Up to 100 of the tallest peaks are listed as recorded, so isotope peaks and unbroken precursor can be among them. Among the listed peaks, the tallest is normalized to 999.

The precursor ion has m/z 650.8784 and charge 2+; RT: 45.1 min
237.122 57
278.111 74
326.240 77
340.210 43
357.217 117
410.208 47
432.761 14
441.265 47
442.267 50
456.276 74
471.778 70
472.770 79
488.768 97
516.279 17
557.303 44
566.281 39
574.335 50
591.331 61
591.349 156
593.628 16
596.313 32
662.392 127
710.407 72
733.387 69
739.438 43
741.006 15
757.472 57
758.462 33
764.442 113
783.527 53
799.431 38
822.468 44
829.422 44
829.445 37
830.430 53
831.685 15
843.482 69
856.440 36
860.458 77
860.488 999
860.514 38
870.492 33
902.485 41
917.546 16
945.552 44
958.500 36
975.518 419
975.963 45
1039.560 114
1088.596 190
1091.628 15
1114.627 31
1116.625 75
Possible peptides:
1. VIIDPTAPLSFK (strong)
Elemental formula: C62H101N13O17
Monoisotopic mass: 1299.7438 Da
From protein: Cobaltochelatase subunit CobT (CCNA_00708, A0A0H3C7M1)
Residues: 384-395
Protein's organism: Caulobacter vibrioides
Observed mass: 1299.742 Da
Stretches of unproven order: V1-I2, P5-T6, P8-K12
Identified fragments: 591.349 is y5, 662.392 is y6, 860.488 is y8, 975.518 is y9, 1088.596 is y10, 326.240 is b3, 441.265 is b4, 710.407 is b7, 958.500 is y9-NH3

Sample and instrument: The sample was sourced from Caulobacter vibrioides NA1000. Peptides were produced with trypsin as the protease. Instrument | timsTOF Pro.